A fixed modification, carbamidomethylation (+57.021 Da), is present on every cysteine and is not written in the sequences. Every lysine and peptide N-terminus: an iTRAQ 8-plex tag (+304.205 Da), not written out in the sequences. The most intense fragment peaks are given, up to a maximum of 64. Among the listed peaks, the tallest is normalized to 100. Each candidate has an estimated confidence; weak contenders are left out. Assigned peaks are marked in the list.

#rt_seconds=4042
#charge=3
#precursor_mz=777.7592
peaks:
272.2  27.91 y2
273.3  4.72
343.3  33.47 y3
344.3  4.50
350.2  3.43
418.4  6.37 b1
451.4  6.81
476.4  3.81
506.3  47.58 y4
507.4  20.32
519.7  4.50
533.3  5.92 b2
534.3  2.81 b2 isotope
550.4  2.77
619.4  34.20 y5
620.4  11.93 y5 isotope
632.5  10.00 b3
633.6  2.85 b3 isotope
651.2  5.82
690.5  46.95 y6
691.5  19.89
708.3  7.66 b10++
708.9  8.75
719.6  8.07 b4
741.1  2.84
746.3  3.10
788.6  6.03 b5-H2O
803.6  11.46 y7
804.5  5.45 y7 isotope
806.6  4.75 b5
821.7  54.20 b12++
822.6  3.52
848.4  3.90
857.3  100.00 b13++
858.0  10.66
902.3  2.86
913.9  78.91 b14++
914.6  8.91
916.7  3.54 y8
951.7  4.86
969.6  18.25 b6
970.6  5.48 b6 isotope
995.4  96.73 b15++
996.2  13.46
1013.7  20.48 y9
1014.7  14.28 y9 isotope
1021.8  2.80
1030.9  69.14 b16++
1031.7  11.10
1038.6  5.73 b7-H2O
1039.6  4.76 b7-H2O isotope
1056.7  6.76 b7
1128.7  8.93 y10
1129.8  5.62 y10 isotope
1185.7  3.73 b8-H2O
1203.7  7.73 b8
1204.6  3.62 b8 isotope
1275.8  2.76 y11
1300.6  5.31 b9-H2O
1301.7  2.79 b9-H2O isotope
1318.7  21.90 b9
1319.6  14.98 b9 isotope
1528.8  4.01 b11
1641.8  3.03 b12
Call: LDVSSYSFDPLLALYAPR, 90%
Modifications: only the fixed ones
Chemical formula: C102[13C]7H167N24[15N]O31
Precursor error: +4.0 ppm
Intensity explained: 85%
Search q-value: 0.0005
Protein: U7 snRNA-associated Sm-like protein LSm11 (Lsm11, A6HDQ3)
Location: 24-41
Measured neutral mass: 2330.256 Da

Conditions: Sampled organism(s): Rattus rattus. The sample: material: INS-1E insulinoma cells; strain: INS-1E. Digestion enzyme: trypsin. For these measurements the instrument was LTQ Orbitrap Velos and fragmentation was done by CID. The fragment scans are low resolution (about ±0.5 m/z).